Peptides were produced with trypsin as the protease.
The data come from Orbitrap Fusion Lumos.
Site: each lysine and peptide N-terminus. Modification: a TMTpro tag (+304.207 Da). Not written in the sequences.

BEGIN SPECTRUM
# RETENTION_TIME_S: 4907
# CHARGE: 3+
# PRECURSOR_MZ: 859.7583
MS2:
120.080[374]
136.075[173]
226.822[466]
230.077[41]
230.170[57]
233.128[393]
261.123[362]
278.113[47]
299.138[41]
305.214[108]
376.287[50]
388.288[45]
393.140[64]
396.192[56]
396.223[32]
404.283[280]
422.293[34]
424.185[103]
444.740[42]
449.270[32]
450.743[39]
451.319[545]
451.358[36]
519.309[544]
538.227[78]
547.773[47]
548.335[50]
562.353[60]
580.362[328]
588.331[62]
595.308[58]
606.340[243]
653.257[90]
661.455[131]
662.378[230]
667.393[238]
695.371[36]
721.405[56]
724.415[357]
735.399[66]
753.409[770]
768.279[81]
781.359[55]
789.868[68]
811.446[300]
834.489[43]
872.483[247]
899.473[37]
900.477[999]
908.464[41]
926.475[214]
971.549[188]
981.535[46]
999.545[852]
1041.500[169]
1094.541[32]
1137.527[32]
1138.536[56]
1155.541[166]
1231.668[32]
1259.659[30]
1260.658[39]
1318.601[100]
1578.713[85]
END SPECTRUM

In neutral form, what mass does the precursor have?
Result 2576.253 Da; calc: (m/z − 1.00728) × 3.

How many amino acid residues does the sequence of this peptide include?
It contains 17 residues.

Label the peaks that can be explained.
120.080: imm F, 136.075: imm Y, 230.077: ND internal, 233.128: PY-CO internal, 261.123: PY internal, 278.113: YN internal, 305.214: cleaved tag, 376.287: a1+, 393.140: YND internal, 404.283: b1+, 424.185: PYY internal, 451.319: y1+, 519.309: b2+, 538.227: PYYN internal, 562.353: y2-H2O+, 580.362: y2+, 588.331: b3-H2O+, 606.340: b3+, 653.257: PYYND internal, 667.393: y3+, 724.415: y4+, 735.399: b4-H2O+, 753.409: b4+, 768.279: PYYNDD internal, 789.868: y11++, 811.446: y5+, 872.483: a5+, 900.477: b5+, 908.464: y6-H2O+, 926.475: y6+, 971.549: a6+, 981.535: b6-H2O+, 999.545: b6+, 1041.500: y7+, 1137.527: y8-H2O+, 1155.541: y8+, 1231.668: a8+, 1259.659: b8+, 1260.658: b8+ M+1, 1318.601: y9+, 1578.713: y11+

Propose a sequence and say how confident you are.
- VN[Deamidated]SFFVPYYNDDSGSEK (99%)

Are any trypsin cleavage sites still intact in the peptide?
No missed sites.

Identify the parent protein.
Uncharacterized protein (Bd2403, Q6MKI7), residues 103 to 119.

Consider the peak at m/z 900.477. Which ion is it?
m/z 900.477 is assigned as b5+, that is, the first 5 residues (VNSFF), charge 1+.

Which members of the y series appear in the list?
y1, y2, y3, y4, y5, y6, y7, y8, y9 and y11.